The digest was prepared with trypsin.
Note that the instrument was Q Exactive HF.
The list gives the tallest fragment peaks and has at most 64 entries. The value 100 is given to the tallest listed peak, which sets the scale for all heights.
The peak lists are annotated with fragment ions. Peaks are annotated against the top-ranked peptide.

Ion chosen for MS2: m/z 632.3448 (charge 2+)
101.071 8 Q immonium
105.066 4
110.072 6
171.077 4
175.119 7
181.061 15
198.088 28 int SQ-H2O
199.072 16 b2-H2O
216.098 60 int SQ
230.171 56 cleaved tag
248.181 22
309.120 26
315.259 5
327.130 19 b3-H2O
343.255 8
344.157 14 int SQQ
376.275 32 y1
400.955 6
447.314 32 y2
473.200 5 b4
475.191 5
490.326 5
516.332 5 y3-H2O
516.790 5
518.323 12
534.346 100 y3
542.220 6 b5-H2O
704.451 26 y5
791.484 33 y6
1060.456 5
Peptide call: (+42.01)-SSQQSAVSAK(+229.16), probability 99%
Formula: C49[13C]4H91N14[15N]O20 | Mass error: +6.4 ppm | Intensity explained: 76% | Bonds covered: 5 of 9 | Stretches of unproven order: S1-Q4, A6-V7